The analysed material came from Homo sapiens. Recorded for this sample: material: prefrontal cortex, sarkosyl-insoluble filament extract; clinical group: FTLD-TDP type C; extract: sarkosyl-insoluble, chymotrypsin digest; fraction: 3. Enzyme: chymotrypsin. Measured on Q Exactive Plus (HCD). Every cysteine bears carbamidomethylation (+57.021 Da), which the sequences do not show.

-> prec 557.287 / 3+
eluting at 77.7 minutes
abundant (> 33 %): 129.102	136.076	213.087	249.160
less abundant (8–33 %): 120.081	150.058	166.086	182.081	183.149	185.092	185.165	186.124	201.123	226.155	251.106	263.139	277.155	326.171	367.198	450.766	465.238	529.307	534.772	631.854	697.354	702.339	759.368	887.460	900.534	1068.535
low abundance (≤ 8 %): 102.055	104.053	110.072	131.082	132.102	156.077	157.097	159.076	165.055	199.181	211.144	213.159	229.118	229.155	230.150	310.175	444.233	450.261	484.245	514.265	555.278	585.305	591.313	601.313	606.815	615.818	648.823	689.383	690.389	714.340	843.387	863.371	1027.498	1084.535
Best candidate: LYPDIPKEEAFGKY
Estimated probability: 99%
Other candidates: none
Mods: none; Formula: C80H116N16O23; From protein: Signal transducer and activator of transcription 3 (STAT3, P40763); Residues: 673-686; Precursor neutral mass: 1668.839 Da
Labelled peaks: Imm-E at 102.06, Imm-F at 120.08, Imm-Y at 136.08, y1 at 182.08, a2 at 249.16, b2 at 277.16, y2 at 310.18, int PDI at 326.17, y3 at 367.20, y12+++ at 465.24, y4 at 514.27, y9++ at 534.77, int PKEEA at 555.28, y5 at 585.31, y10++ at 591.31, y11++ at 648.82, y12++ at 697.35, y6 at 714.34, y7 at 843.39, y9 at 1068.54